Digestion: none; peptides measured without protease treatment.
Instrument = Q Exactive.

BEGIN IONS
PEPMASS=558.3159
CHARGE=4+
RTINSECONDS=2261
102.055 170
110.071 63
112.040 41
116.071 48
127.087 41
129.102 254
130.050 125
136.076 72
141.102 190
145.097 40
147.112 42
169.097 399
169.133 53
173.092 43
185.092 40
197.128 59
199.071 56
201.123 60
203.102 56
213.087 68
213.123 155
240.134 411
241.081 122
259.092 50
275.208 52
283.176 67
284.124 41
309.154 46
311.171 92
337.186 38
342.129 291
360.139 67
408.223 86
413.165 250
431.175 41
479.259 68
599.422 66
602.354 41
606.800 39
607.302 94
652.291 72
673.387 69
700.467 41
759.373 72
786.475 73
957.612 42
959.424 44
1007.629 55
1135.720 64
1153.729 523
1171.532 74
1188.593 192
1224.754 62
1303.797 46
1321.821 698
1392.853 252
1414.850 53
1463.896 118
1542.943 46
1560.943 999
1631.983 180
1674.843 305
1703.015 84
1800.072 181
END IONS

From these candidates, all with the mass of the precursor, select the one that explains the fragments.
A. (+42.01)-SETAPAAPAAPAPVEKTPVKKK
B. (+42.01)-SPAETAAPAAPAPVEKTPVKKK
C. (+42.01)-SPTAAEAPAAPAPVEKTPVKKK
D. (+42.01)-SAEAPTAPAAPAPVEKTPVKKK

The answer is A. Looking at matched b and y ions, we get 18 for A, 14 for B, 13 for C and 13 for D.

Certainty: 99%
Fragment ions: a(1) 102.06; y(1)-H2O 129.10; b(1) 130.05; internal-AP-CO 141.10; internal-TA-CO 145.10; y(1) 147.11; internal-AP 169.10; internal-PV-CO 169.13; internal-TA 173.09; internal-PV 197.13; internal-APA 240.13; b(2)-H2O 241.08; b(2) 259.09; y(2) 275.21; internal-APAA 311.17; internal-PAAP 337.19; b(3)-H2O 342.13; b(3) 360.14; internal-PAAPA 408.22; b(4)-H2O 413.17; b(4) 431.18; internal-PAAPAA 479.26; y(5) 599.42; b(7)-H2O 652.29; y(6) 700.47; y(8) 957.61; y(10)-H2O 1135.72; y(10) 1153.73; y(11) 1224.75; y(12)-H2O 1303.80; y(12) 1321.82; y(13) 1392.85; y(14) 1463.90; y(15)-H2O 1542.94; y(15) 1560.94; y(16) 1631.98; y(17) 1703.02; y(18) 1800.07